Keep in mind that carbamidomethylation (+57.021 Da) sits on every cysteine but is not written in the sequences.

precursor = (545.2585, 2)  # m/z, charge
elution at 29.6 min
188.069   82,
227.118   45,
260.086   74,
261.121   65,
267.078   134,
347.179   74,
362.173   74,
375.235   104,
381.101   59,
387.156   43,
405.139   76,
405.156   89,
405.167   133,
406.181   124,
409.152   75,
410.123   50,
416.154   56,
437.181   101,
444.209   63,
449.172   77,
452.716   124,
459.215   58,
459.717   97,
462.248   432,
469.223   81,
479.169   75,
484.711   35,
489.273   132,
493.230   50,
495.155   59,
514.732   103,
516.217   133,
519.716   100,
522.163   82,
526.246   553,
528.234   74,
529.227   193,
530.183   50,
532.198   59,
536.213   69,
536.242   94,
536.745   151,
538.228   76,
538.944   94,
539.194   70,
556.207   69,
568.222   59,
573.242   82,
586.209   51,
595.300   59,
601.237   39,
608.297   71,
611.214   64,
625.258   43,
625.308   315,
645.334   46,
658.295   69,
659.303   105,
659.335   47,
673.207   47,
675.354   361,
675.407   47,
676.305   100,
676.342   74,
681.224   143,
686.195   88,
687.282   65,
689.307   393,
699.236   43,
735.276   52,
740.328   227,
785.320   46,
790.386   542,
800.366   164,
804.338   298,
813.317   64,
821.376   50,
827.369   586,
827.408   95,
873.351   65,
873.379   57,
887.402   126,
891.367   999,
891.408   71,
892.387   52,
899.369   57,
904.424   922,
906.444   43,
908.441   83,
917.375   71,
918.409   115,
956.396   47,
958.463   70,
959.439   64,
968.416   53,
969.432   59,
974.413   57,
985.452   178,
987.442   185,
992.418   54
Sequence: NANDWNLSR
ID confidence: firm, 99%
Modifications: none; Monoisotopic mass: 1088.4999 Da; Precursor mass error: +2.3 ppm; Backbone bonds with an ion: 5 of 8; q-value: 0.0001; Observed mass: 1088.502 Da; Order taken from the database: N1-A2, L7-R9
Peaks accounted for:
mz,ion
375.235,y3
489.273,y4
675.354,y5
790.386,y6
904.424,y7
452.716,y7^2
601.237,b5
887.402,y7-17
444.209,y7-17^2
573.242,a5
536.242,precursor-18^2
536.745,precursor-17^2
416.154,int. NDW

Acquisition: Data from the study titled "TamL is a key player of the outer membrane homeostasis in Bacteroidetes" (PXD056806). Species: Flavobacterium johnsoniae. Cleaved with trypsin. Measurements were performed with timsTOF Pro as the instrument.